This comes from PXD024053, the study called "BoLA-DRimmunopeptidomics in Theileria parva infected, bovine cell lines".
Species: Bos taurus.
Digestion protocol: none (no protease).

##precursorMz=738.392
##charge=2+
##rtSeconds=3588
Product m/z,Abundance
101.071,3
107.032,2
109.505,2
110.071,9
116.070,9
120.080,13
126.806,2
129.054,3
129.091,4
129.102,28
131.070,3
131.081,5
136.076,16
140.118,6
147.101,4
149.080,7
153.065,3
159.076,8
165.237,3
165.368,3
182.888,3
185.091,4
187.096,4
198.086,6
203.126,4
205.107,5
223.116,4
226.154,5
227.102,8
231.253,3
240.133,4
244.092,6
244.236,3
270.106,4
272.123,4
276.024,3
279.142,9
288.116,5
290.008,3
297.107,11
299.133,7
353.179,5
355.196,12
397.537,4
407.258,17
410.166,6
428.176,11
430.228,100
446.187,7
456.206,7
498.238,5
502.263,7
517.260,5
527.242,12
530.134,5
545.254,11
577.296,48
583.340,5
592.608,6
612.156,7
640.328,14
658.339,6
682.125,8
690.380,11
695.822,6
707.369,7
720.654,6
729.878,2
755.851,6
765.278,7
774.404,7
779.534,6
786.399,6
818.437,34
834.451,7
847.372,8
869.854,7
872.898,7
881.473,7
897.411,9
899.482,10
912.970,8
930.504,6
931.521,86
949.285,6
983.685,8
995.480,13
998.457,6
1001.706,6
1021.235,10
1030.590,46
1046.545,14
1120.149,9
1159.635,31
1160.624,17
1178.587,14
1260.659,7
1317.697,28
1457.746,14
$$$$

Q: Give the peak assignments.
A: 430.228 y4; 577.296 y5 +F; 690.380 y6 +L; 818.437 y7 +Q; 931.521 y8 +I; 1030.590 y9 +V; 1159.635 y10 +E; 1317.697 y12 +GT; 159.076 b2 +AS; 446.187 b5 +GTE; 545.254 b6 +V; 658.339 b7 +I; 786.399 b8 +Q; 899.482 b9 +L; 1046.545 b10 +F; 198.086 b3-H2O; 299.133 b4-H2O; 428.176 b5-H2O; 527.242 b6-H2O; 640.328 b7-H2O; 881.473 b9-H2O; 131.081 a2; 517.260 a6; 729.878 p-NH3(2+); 227.102 PE internal; 270.106 GTE-H2O internal; 288.116 GTE internal; 355.196 PEK internal; 502.263 FPEK internal; 101.071 Q immonium; 120.080 F immonium

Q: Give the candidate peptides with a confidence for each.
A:
1. ASGTEVIQLFPEKG [99%]

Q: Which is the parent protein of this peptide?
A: Apoptosis-inducing factor 1, mitochondrial (AIFM1, A0AAA9SP56), residues 325 to 338.

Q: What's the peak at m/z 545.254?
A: You are looking at b6 at m/z 545.254, which corresponds to the first 6 residues (ASGTEV), charge 1+.

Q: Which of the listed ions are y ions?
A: y4, y5, y6, y7, y8, y9, y10 and y12.

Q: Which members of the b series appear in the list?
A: b2, b5, b6, b7, b8, b9 and b10.